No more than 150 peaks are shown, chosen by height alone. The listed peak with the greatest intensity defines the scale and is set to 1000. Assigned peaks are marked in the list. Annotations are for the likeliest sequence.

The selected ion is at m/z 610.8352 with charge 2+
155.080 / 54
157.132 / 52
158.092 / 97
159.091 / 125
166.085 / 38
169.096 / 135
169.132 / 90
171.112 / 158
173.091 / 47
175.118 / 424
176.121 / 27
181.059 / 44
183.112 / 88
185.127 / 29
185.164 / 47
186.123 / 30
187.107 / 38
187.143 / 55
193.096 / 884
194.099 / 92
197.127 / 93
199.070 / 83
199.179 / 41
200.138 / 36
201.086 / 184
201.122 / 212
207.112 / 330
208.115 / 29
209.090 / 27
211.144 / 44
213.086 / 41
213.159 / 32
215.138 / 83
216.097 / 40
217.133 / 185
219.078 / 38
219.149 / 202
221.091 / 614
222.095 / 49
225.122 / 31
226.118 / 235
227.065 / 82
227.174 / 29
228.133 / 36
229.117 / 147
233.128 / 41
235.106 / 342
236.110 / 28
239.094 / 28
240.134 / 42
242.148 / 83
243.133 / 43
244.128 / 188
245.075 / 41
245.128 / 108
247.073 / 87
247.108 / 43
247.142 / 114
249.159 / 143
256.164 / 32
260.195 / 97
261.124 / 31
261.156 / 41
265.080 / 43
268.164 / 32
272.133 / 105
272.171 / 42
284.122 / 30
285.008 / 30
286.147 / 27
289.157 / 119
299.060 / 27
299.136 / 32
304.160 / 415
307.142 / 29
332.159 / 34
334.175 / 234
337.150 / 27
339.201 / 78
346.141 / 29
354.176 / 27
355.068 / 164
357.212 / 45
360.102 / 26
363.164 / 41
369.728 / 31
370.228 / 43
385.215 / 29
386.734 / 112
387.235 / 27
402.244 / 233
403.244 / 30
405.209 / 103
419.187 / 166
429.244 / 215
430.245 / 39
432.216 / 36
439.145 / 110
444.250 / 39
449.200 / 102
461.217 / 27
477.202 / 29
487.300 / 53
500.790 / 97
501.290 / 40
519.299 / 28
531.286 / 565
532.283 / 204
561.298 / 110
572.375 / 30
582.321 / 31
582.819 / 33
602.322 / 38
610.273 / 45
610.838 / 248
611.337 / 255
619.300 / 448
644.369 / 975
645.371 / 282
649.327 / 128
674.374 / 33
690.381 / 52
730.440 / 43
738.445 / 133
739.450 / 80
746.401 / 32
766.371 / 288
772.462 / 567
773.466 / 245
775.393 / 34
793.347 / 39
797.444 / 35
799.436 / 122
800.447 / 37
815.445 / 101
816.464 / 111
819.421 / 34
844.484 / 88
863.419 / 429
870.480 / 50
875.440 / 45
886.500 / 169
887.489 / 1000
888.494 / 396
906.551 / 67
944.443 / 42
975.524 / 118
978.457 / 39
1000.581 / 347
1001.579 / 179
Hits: unassigned

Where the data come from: Peptides were generated by digestion with trypsin. The mass spectrometer used for acquisition was Q Exactive.